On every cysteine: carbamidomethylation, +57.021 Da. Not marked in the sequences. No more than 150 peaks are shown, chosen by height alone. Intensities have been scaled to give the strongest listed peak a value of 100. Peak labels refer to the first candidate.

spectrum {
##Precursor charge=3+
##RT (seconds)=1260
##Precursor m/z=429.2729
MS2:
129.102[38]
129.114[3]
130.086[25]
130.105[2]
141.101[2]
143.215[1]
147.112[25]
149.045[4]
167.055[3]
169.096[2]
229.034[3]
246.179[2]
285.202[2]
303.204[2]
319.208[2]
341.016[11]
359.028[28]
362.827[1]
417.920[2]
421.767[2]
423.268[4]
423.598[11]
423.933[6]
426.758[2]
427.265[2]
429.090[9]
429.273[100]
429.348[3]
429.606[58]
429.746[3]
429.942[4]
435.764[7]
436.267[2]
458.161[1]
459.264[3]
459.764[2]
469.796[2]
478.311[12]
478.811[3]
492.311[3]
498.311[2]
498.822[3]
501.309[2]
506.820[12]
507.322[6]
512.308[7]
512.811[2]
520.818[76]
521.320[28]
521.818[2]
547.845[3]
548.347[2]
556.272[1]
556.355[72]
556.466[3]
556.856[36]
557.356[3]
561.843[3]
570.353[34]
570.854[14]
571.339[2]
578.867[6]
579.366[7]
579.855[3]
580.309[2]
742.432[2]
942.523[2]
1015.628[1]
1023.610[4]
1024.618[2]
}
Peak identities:
y1 +K: 147.112
y2 +V: 246.179
y3 +G: 303.204
y8^2+: 423.268
y10^2+ +GV: 501.309
y11^2+ +R: 579.366
b2 +KR: 285.202
b8^2+: 435.764
b9^2+ +I: 492.311
b10^2+ +G: 520.818
b11^2+ +V: 570.353
y1-18: 129.102
y1-17: 130.086
b8-18^2+: 426.758
b10-17: 1023.610
b10-17^2+: 512.308
b11-17^2+: 561.843
parent-17^3+: 423.598
parent^3+: 429.273
imm(R): 129.114
y1-18 13C: 130.105
parent-17^3+ 13C: 423.933
parent^3+ 13C: 429.606
parent^3+ 13C2: 429.942
b8^2+ 13C: 436.267
b10-17^2+ 13C: 512.811
b10^2+ 13C: 521.320
b10^2+ 13C2: 521.818
b11^2+ 13C: 570.854
b10-17 13C: 1024.618
Candidates:
1. KRGVRVSSIGVK - 0.99
Molecular formula: C55H104N20O15; Error: -1.7 ppm; Matched intensity: 65%; Bonds covered: 7 of 11; Source protein: Ankyrin-2 (ANK2, Q01484); Location: 2065-2076; Measured neutral mass: 1284.797 Da; Residues whose order the peaks leave open: G3-V4, R5-S8

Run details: The sample was sourced from Homo sapiens. Protease used: Lys-N. The spectra come from Orbitrap Eclipse, and fragmentation was by HCD.